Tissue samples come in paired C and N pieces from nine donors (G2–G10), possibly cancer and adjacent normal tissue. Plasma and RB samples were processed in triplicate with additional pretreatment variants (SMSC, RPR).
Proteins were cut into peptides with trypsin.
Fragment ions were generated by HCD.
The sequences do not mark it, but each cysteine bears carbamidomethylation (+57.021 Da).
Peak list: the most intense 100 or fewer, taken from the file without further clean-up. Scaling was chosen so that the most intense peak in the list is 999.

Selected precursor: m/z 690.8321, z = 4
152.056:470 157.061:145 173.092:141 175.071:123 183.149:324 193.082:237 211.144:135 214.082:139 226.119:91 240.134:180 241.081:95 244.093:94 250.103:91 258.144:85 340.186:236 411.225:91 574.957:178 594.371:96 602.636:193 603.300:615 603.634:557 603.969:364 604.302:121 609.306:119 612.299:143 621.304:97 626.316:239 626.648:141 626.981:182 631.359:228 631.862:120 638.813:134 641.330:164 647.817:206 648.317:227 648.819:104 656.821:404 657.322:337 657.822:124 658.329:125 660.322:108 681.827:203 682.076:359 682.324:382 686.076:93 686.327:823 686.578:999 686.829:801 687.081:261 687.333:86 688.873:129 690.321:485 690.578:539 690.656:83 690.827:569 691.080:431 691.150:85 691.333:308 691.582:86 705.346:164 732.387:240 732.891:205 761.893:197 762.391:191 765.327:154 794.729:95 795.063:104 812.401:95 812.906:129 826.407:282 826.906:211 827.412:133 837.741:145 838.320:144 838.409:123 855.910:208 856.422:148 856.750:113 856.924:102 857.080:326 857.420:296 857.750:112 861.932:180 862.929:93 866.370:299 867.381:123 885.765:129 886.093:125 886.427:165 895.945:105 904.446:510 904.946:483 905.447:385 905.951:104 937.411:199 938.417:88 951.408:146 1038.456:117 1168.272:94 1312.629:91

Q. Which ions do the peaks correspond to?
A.
* 193.082 = y2
* 250.103 = y3
* 765.327 = y7
* 866.370 = y8
* 937.411 = y9
* 1038.456 = y10
* 258.144 = b2
* 621.304 = b11^2
* 1312.629 = b12
* 656.821 = b12^2
* 705.346 = b13^2
* 761.893 = b14^2
* 826.407 = b15^2
* 861.932 = b16^2
* 574.957 = b16^3
* 794.729 = b22^3
* 837.741 = b23^3
* 885.765 = b25^3
* 175.071 = y2-18
* 240.134 = b2-18
* 612.299 = b11-18^2
* 647.817 = b12-18^2
* 648.317 = b12-17^2
* 686.327 = prec-18^4
* 686.578 = prec-17^4
* 690.827 = prec^4
* 173.092 = int(TA)
* 183.149 = int(PI-28)
* 211.144 = int(PI)
* 340.186 = int(PIE)
* 411.225 = int(APIE)
* 648.819 = b12-17^2 M+1
* 657.322 = b12^2 M+1
* 657.822 = b12^2 M+2
* 658.329 = b12^2 M+3
* 686.829 = prec-17^4 M+1
* 687.081 = prec-17^4 M+2
* 687.333 = prec-17^4 M+3
* 691.080 = prec^4 M+1
* 691.333 = prec^4 M+2
* 691.582 = prec^4 M+3
* 762.391 = b14^2 M+1
* 795.063 = b22^3 M+1
* 826.906 = b15^2 M+1
* 827.412 = b15^2 M+2
* 867.381 = y8 M+1
* 886.093 = b25^3 M+1
* 886.427 = b25^3 M+2
* 938.417 = y9 M+1

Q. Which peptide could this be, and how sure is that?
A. EKKPAEQAEETAPIEATATKEEEGSS
Est. probability: 99%

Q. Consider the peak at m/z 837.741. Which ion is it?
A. At m/z 837.741 the ion is b23^3, which denotes the first 23 residues (EKKPAEQAEETAPIEATATKEEE), charge 3+.

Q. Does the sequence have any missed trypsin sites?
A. 2 skipped, after K2 and K20.

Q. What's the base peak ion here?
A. m/z 686.578 is due to prec-17^4, that is, the whole peptide after loss of ammonia.

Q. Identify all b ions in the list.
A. b2, b11, b12, b13, b14, b15, b16, b22, b23 and b25.